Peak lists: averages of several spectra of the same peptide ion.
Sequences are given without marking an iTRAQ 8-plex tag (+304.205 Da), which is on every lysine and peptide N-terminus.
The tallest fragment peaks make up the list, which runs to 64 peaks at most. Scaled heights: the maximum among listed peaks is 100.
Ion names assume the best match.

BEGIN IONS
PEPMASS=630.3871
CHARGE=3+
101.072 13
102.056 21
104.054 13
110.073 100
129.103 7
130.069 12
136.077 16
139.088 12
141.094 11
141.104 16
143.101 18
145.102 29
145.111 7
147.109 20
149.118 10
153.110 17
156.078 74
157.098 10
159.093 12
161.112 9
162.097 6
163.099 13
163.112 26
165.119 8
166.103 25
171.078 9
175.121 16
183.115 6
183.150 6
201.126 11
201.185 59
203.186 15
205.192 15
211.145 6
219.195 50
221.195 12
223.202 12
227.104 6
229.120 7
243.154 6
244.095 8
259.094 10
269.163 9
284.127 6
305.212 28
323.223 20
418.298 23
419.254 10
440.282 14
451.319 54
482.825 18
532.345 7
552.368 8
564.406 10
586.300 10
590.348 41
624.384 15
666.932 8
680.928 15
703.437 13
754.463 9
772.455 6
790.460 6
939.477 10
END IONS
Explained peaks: y1 = 156.078, y2 = 269.163, b1 = 419.254, b2 = 532.345, b3^2 = 482.825, b6^2 = 624.384, b7^2 = 680.928, b8^2 = 754.463, internal-PEG = 284.127, imm E = 102.056, imm H = 110.073, cleaved tag = 305.212
Call: NLKPEGIFLLH
Confidence: 99%
PTMs: only the fixed ones
Monoisotopic mass: 1888.1396 Da
Matched intensity: 28%
Bond coverage: 8 of 10
Source protein: Cyclopropane-fatty-acyl-phospholipid synthase (cfa, P0A9H7)
Residues: 256-266
Taxon: Escherichia coli
Order not fixed by the main ion series: P4-G6

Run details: Sample from Escherichia coli. MS2 fragmentation method: HCD.